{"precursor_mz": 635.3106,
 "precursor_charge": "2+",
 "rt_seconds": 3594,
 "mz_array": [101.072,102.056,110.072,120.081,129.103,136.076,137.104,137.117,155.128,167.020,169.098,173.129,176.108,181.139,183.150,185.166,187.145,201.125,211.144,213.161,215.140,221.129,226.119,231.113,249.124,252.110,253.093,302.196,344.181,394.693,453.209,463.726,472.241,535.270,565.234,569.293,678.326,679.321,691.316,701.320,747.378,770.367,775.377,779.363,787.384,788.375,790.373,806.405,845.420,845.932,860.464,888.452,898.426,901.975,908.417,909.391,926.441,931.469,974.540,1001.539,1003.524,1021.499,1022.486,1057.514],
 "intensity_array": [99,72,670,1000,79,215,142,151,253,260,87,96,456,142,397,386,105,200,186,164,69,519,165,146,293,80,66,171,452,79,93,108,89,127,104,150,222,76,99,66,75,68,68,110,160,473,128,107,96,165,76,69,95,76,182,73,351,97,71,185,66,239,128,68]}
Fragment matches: y3 +PID (344.181); y4 +Q (472.241); y5 +P (569.293); y8 +SDH (908.417); y9 +I (1021.499); b2 +FT (249.124); b6 (701.320); b8 +PQ (926.441); b8^2 (463.726); b2-18 (231.113); a2 (221.129); internal ISDH (453.209); imm(Q) (101.072); imm(H) (110.072); imm(F) (120.081)
Sequences that fit:
1) FTISDHPQPID: 0.99
Formula: C57H84N14O19
Theoretical neutral mass: 1268.6037 Da
Error: +2.3 ppm
Organism: Homo sapiens
Neutral mass: 1268.607 Da

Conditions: Taxon: Homo sapiens. Sample details: strain: SNU-16; material: cells; health: stomach cancer; fraction: fraction 6. enzyme=trypsin. The fragmentation method was HCD, and the measurements were made on Q Exactive.